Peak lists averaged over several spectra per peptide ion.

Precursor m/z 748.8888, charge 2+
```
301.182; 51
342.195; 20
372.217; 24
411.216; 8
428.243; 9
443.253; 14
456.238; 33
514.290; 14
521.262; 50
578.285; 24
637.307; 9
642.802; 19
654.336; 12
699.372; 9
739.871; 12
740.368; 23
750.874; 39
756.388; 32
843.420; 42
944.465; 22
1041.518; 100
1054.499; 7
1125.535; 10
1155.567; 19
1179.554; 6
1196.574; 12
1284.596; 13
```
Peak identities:
301.18  y3
342.20  b3
372.22  y4
428.24  a4
443.25  y5
456.24  b4
514.29  y6
521.26  y12 2+
578.29  y13 2+
637.31  b6-NH3
642.80  y14 2+
654.34  b6
699.37  y8
739.87  parent-H2O 2+
740.37  parent-NH3 2+
756.39  y9
843.42  y10
944.47  y11
1041.52  y12
1054.50  b11
1125.54  b12
1155.57  y13
1179.55  b13-NH3
1196.57  b13
1284.60  y14
Peptide: LVENPTSGNAAAAPGK (99%)
Monoisotopic mass: 1495.7631 Da
Intensity explained: 93%
Cleavages seen: 11 of 15

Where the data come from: The biological source of the sample is Zea mays. Spectra were acquired by CID fragmentation.